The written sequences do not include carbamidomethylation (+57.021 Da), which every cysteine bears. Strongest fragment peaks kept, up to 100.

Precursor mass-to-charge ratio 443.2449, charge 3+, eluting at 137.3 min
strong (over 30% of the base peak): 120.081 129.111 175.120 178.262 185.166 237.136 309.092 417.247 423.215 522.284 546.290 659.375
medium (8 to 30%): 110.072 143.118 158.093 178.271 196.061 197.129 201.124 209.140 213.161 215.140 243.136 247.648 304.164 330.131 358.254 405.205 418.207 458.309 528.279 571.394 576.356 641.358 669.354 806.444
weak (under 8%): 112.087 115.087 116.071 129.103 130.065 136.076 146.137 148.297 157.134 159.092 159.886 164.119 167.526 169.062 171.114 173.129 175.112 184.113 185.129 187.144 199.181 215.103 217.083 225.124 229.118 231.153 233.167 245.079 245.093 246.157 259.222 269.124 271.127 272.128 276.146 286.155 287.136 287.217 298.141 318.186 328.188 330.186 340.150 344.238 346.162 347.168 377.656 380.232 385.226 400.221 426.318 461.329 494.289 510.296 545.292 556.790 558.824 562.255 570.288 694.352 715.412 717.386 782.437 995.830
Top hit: HVWVFIELER
Conf.: 99%
Formula: C64H94N16O15; Monoisotopic mass: 1326.7085 Da; Precursor error: +3.3 ppm; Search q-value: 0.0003; From protein: Electron transfer flavoprotein alpha subunit protein (RHE_PD00225, Q8KIN9); Residues: 31-40; Precursor neutral mass: 1326.713 Da; Order taken from the database: H1-V2
Matched peaks: 110.072 imm(H), 112.087 imm(R-NH3), 120.081 imm(F), 158.093 y(1)-NH3, 159.092 imm(W), 175.120 y(1), 209.140 a(2), 215.140 int(IE-CO), 225.124 int(IE-H2O), 237.136 b(2), 243.136 int(IE), 286.155 y(2)-H2O, 287.136 y(2)-NH3, 304.164 y(2), 385.226 int(VWV), 400.221 y(3)-NH3, 405.205 b(3)-H2O, 417.247 y(3), 423.215 b(3), 494.289 a(4), 522.284 b(4), 528.279 y(4)-H2O, 546.290 y(4), 641.358 y(5)-H2O, 659.375 y(5), 669.354 b(5), 782.437 b(6), 806.444 y(6)

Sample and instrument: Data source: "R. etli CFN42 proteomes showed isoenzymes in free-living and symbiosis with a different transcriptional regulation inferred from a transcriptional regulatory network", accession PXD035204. Source species: Rhizobium etli CFN 42. Enzyme used for proteolysis: trypsin. Spectra from LTQ, fragmentation method HCD.